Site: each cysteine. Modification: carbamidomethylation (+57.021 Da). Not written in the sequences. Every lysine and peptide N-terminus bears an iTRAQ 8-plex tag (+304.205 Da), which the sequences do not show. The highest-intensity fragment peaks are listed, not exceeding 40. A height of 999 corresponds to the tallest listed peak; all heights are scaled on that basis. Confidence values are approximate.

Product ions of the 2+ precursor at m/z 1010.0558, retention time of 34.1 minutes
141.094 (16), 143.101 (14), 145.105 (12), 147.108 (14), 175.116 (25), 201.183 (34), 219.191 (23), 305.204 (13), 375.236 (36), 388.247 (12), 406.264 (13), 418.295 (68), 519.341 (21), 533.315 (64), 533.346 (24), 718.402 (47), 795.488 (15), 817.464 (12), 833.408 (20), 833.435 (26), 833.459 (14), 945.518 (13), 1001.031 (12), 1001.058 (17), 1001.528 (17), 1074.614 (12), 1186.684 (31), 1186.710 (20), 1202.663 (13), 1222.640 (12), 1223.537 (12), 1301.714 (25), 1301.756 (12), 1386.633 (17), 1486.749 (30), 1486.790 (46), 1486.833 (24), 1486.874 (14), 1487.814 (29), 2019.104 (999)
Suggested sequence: IDGQDIQQVTLESLR (very high)
Elemental formula: C79[13C]7H147N24[15N]O30; Precursor error: +1.0 ppm; Intensity explained: 76%; Bond coverage: 9 of 14; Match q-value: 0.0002; Residues the ladder does not order: G3-Q4, I6-Q7, T10-E12, S13-L14
Fragment matches:
| m/z | ion |
|---|---|
| 175.116 | y1 |
| 375.236 | y3 |
| 418.295 | b1 |
| 533.315 | b2 |
| 718.402 | b4 |
| 817.464 | y7 |
| 833.435 | b5 |
| 945.518 | y8 |
| 1001.058 | precursor-18^2+ |
| 1001.528 | precursor-17^2+ |
| 1186.684 | y10 |
| 1301.714 | b9 |
| 1486.790 | y13 |
| 2019.104 | precursor |

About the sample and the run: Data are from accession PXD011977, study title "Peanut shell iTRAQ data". Sample source (organism): Arachis hypogaea. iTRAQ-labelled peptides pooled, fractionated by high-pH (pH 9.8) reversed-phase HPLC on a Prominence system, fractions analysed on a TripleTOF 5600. Enzymatic digestion was performed using trypsin. These spectra were measured on TripleTOF 5600.